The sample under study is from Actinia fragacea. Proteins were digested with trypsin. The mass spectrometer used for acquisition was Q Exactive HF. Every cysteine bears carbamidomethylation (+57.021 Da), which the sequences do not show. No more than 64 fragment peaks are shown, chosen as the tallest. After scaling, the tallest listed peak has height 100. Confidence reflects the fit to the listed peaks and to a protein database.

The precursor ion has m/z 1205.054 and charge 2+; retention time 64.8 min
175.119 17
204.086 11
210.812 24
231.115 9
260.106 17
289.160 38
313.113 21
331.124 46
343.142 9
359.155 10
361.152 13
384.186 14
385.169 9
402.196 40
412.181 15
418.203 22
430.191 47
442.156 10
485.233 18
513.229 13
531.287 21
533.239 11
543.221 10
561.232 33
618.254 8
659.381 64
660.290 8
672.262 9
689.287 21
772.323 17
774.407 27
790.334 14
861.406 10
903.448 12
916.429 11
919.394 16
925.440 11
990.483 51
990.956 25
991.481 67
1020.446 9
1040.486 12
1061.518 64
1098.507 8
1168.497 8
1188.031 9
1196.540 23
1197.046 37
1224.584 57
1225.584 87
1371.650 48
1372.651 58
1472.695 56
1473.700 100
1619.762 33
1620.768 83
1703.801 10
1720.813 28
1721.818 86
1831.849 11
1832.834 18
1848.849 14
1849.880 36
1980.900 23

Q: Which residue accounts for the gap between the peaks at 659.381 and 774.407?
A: The spacing comes out at 115.026. That corresponds to aspartate (D), residue mass 115.027.

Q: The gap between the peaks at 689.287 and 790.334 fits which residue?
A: The match is threonine (T): gap 101.047, residue mass 101.048.

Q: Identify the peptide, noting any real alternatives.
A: AGADVM[Oxidation]QTFTFYASEDKLENR
Certainty: 99%

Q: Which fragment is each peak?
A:
1473.700: y12 isotope
1061.518: y9
659.381: y5
1372.651: y11 isotope
1224.584: y10
1472.695: y12
990.483: y8
1371.650: y11
289.160: y2
1197.046: parent-NH3++ isotope
1619.762: y13
561.232: b6
1720.813: y14
774.407: y6
1196.540: parent-NH3++
418.203: y3
531.287: y4
689.287: b7
772.323: b8-H2O
175.119: y1
919.394: b9-H2O
790.334: b8
903.448: y7
533.239: a6
916.429: y15-NH3++
1831.849: y15-NH3
543.221: b6-H2O
1020.446: b10-H2O
672.262: b7-NH3
1168.497: b11-NH3

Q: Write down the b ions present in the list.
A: b6, b7 and b8.

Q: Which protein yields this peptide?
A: Betaine--homocysteine S-methyltransferase 1-like (LOC116294619, A0A6P8HSE7, Actinia tenebrosa), residues 60 to 80.

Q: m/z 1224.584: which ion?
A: You are looking at y10 at m/z 1224.584, which corresponds to the last 10 residues (YASEDKLENR), charge 1+.

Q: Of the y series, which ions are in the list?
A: y1, y2, y3, y4, y5, y6, y7, y8, y9, y10, y11, y12, y13 and y14.